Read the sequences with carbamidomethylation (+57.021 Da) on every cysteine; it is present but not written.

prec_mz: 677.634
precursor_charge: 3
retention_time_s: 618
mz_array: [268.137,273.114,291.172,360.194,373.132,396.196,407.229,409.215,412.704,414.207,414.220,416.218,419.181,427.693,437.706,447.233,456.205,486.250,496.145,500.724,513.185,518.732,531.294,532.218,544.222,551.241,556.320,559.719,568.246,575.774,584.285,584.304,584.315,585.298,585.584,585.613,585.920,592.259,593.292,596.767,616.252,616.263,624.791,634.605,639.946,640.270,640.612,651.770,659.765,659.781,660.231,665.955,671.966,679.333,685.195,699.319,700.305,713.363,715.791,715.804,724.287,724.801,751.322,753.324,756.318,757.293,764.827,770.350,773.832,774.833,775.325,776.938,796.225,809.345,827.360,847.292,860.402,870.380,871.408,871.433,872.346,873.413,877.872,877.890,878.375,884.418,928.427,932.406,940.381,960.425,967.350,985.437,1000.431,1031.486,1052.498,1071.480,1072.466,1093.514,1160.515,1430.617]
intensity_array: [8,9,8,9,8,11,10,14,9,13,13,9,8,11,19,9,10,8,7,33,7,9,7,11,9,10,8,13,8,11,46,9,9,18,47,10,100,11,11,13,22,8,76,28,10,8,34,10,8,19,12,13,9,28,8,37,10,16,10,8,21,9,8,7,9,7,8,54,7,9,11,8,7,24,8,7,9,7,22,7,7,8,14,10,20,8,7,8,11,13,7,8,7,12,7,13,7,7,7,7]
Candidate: IYHAVESCAETADHSGQR
Estimated confidence: 0.99
Modifications: only the fixed ones | Elemental formula: C83H127N27O31S | Cleavages seen: 15 of 17 | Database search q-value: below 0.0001 | Protein's organism: Homo sapiens | Neutral mass: 2029.880 Da | Specificity: one end was not made by the enzyme | Order not fixed by the main ion series: G16-R18
Fragment matches:
360.194,y3
396.196,b3-H2O
414.220,b3
427.693,y8-NH3 2+
447.233,y4
500.724,y9 2+
556.320,a5
584.285,y5
584.315,b5
585.584,y16 3+
616.263,y11 2+
639.946,y17 3+
659.781,y12 2+
671.966,prec-NH3 3+
699.319,y6
713.363,b6
715.791,y13-NH3 2+
724.287,y13 2+
753.324,y7-NH3
764.827,y14-H2O 2+
770.350,y7
773.832,y14 2+
809.345,y15 2+
827.360,b15-H2O 2+
871.408,y8
877.872,y16 2+
878.375,y16 2+ isotope
960.425,b8
1000.431,y9
1071.480,y10
1160.515,b10

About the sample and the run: The sample was prepared from Homo sapiens. Proteomic and phosphoproteomic profiling of esophagogastric junction adenocarcinoma tumors and paired normal adjacent tissues from patients. The design supports tumor versus normal adjacent tissue comparisons and comparison of proteomic subtypes among tumors. Conditions of this sample: material: esophagogastric junction tissue. For digestion, trypsin was used. Note that the instrument was autoflex.